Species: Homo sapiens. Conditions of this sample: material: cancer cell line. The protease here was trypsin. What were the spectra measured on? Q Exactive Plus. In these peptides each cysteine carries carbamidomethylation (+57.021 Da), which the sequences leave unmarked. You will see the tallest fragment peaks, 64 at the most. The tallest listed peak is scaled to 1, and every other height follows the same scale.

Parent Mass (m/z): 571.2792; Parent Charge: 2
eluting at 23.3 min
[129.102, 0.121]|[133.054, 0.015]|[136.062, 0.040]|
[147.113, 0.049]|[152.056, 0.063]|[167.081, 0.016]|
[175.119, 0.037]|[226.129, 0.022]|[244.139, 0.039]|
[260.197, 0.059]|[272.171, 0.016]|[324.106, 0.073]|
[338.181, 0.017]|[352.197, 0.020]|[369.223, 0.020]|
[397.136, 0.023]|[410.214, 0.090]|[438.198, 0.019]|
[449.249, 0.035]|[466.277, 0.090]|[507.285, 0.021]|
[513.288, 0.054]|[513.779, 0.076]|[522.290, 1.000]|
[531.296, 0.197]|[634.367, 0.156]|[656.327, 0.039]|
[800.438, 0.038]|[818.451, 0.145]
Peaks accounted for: 175.119 is y1, 272.171 is y2, 369.223 is y3, 466.277 is y4, 634.367 is y6, 818.451 is y8, 324.106 is b2, 352.197 is y3-NH3, 449.249 is y4-NH3, 800.438 is y8-H2O, 226.129 is b2-H3PO4, 410.214 is b4-H3PO4, 338.181 is b7-H3PO4^2, 522.290 is p-H3PO4^2
Peptide: RS(+79.97)PSPAPPPR (fairly confident)
Precursor error: -0.2 ppm
Backbone bonds with an ion: 6 of 9
From protein: Serine/arginine repetitive matrix protein 1 (SRRM1, Q8IYB3)
Species: Homo sapiens
Neutral mass: 1140.544 Da
Order taken from the database: R1-S2, P3-S4, P5-A6